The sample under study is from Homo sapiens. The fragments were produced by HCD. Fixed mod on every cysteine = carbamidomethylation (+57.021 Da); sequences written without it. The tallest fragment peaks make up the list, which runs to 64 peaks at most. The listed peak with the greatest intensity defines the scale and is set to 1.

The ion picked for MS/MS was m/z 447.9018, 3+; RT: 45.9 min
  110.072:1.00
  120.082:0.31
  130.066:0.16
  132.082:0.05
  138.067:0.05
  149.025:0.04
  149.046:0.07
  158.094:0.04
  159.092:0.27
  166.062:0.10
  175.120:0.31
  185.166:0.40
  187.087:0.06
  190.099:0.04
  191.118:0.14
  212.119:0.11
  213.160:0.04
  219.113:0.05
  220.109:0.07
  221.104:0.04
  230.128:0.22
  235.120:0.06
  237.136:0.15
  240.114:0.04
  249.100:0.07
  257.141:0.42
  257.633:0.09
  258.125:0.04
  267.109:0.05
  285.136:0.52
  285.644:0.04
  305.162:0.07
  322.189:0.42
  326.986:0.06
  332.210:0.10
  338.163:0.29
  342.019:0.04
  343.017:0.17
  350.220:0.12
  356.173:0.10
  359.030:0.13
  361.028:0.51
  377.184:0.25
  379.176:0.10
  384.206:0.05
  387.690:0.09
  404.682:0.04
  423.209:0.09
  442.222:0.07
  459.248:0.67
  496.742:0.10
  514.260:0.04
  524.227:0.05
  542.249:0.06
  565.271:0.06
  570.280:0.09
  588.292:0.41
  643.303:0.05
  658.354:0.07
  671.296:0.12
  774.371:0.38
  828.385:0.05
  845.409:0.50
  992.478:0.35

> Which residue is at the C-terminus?
Arginine (R).

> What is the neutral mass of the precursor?
A neutral mass of 1340.684 Da follows from (m/z − 1.00728) × 3.

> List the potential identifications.
LVHFAWEHFR
Certainty: 99%
Could also be: nothing close

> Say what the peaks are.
{"H immonium": 110.072, "y3": 459.248, "HF internal": 285.136, "y6": 845.409, "y2": 322.189, "HF-CO internal": 257.141, "y4": 588.292, "a2": 185.166, "y5": 774.371, "y7": 992.478, "F immonium": 120.082, "y1": 175.120, "W immonium": 159.092, "y8^3+": 377.184, "y3^2+": 230.128, "VH internal": 237.136, "FA-CO internal": 191.118, "b3": 350.220, "y7^2+": 496.742, "b3-H2O": 332.210, "y5-NH3^2+": 379.176, "HFA internal": 356.173, "y5^2+": 387.690, "y4-H2O": 570.280, "y6^2+": 423.209, "EH-H2O internal": 249.100, "y2-NH3": 305.162, "HFAW internal": 542.249, "y8^2+": 565.271, "FA internal": 219.113, "EH internal": 267.109, "y6-NH3": 828.385, "AWEH internal": 524.227, "VHF internal": 384.206, "AW internal": 258.125, "b2": 213.160, "y1-NH3": 158.094, "y4-H2O^2+": 285.644}